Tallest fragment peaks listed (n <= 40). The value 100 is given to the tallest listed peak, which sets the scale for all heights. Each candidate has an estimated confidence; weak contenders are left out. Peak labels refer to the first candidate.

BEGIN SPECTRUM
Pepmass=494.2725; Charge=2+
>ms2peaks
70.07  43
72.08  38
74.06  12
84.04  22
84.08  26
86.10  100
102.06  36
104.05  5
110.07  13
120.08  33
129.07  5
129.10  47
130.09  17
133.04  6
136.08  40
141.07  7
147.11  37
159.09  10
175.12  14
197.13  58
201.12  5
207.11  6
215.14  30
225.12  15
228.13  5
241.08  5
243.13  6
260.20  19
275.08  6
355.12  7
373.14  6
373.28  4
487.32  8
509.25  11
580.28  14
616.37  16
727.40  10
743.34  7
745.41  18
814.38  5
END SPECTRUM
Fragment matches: {"y1 +K": 147.11, "y2 +L": 260.20, "y3 +L": 373.28, "y4 +N": 487.32, "y5 +E": 616.37, "y6 +E": 745.41, "b2 +EL": 243.13, "y1-H2O": 129.10, "y1-NH3": 130.09, "y6-H2O": 727.40, "b2-H2O": 225.12, "a1": 102.06, "a2": 215.14, "internal NL": 228.13, "internal EEN-H2O": 355.12, "internal EEN": 373.14, "immonium E-H2O": 84.04, "immonium K-NH3": 84.08, "immonium L/I": 86.10}
Peptide: ELEENLLK - very high, 99%
PTMs: none; Matched intensity: 56%; Protein match: PAT complex subunit CCDC47 (NEMVEDRAFT_v1g203929, A7RYA4); Location: 338-345; Protein's organism: Nematostella vectensis; Order not fixed by the main ion series: E1-L2

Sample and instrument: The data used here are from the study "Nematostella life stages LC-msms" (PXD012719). Taxon: Nematostella vectensis. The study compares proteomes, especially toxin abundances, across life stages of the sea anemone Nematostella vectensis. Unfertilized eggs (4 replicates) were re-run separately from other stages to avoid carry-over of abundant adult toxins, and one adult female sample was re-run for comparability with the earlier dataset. Proteins were cut into peptides with trypsin. Measurements were performed with Q Exactive as the instrument. Peaks come from MaxQuant's processed lists, in which most multiply charged fragments are given as 1+.